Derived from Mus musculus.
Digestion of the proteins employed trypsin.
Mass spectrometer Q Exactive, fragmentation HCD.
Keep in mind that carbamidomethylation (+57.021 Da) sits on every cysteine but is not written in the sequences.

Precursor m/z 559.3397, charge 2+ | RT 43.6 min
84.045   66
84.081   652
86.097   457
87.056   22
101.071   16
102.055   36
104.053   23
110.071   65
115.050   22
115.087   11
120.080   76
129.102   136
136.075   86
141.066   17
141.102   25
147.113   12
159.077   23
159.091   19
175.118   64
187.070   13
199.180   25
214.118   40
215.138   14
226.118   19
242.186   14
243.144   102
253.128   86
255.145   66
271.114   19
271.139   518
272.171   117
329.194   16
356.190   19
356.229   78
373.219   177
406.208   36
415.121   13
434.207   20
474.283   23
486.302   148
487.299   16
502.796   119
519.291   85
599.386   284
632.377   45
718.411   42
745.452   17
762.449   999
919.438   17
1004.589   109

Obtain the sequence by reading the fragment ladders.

Precursor at m/z 559.3397 and 2+, hence neutral mass 1116.665 Da.

Reading from the C-terminal end, the y series starts at water plus a proton (19.018):
y1 175.118: +156.100 = R
y2 272.171: +97.053 = P
y3 373.219: +101.048 = T
y4 486.302: +113.083 = L/I
y5 599.386: +113.084 = L/I
y6 762.449: +163.063 = Y
y ion 1004.589: +242.140 = tentatively E + L/I, or K + N, order unknown
MH+ exceeds the last y ion by 113.08, corresponding to L/I

b series | from N-terminus | start H+ (1.007):
b ion 356.229: +355.222 = an open gap
b ion 519.291: +163.062 = Y
b ion 632.377: +113.086 = L/I
b ion 745.452: +113.075 = L/I
(MH+ - H2O) less the final b ion: 354.21 = an open gap

These singly charged ions give only part of the sequence: L<gap 242.140>YLLTPR. I and L are not distinguished.

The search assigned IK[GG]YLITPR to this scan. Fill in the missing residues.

K[GG] weighs 242.138, for the gap of 242.140.
The peptide's calculated mass is 1116.666 Da.

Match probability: 99%
Explained peaks: 175.118 = y1+, 272.171 = y2+, 373.219 = y3+, 486.302 = y4+, 599.386 = y5+, 762.449 = y6+, 1004.589 = y7+, 502.796 = y7++, 356.229 = b2+, 519.291 = b3+, 632.377 = b4+, 745.452 = b5+, 255.145 = y2-NH3+, 356.190 = y3-NH3+, 215.138 = internal IT, 406.208 = internal K[GG]Y, 86.097 = immonium L/I, 136.075 = immonium Y